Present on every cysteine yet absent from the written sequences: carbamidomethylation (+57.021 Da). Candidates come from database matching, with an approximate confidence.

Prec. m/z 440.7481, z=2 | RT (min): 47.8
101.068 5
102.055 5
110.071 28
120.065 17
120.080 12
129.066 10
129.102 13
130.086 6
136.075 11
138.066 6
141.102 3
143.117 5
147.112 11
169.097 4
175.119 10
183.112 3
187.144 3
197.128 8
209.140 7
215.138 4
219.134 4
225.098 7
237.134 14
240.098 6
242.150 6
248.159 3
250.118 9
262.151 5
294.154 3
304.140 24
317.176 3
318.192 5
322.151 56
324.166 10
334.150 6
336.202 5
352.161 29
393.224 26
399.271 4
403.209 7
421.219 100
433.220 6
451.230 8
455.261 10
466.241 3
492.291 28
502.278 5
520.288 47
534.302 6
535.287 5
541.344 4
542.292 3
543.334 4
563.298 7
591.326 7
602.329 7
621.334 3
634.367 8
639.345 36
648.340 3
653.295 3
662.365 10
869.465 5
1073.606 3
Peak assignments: [(102.055, "y1-H2O"), (110.071, "H immonium"), (120.065, "y1"), (129.066, "b2"), (219.134, "y2"), (242.150, "b3"), (455.261, "y4"), (542.292, "y5"), (563.298, "b6"), (621.334, "y6-H2O"), (634.367, "a7"), (639.345, "y6"), (662.365, "b7")]
Peptide call: AGLPSHVVT (near certain, 99%)
PTMs: none | Chemical formula: C39H65N11O12 | Calculated mass: 879.4814 Da | Precursor error: +0.3 ppm | Observed mass: 879.482 Da | Termini: one end was not made by the enzyme | Order not shown by the fragments: A1-G2

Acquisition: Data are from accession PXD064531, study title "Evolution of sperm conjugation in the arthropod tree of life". Proteolysis: trypsin. The peptides were measured on Orbitrap Fusion Lumos.